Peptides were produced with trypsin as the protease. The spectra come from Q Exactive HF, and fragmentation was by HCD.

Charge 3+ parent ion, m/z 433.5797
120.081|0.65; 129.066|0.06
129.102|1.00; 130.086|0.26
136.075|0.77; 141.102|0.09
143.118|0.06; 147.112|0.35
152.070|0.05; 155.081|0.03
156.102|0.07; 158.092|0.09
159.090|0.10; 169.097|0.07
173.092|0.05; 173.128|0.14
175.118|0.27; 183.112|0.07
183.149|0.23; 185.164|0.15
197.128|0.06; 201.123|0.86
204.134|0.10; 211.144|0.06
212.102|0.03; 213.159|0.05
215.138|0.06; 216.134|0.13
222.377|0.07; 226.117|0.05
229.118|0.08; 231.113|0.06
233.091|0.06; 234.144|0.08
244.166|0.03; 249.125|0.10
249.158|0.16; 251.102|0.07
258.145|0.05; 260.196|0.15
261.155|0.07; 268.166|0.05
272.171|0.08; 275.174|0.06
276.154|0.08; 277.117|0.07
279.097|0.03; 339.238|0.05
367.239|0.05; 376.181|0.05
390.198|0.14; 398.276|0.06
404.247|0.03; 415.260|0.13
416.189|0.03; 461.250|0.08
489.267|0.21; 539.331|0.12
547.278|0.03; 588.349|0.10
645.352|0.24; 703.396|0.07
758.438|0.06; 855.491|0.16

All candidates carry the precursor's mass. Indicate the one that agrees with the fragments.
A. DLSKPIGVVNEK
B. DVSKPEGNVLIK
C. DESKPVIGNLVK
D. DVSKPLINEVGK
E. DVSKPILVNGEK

A, sequence DLSKPIGVVNEK. Match counts for b and y ions: 8 for A, 2 for B, 1 for C, 2 for D and 2 for E.

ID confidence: 99%
Identified fragments:
m/z 147.112: y1
m/z 276.154: y2
m/z 390.198: y3
m/z 489.267: y4
m/z 645.352: y6
m/z 758.438: y7
m/z 855.491: y8
m/z 229.118: b2
m/z 129.102: y1-H2O
m/z 130.086: y1-NH3
m/z 258.145: y2-H2O
m/z 201.123: a2
m/z 268.166: PIG internal
m/z 339.238: KPI internal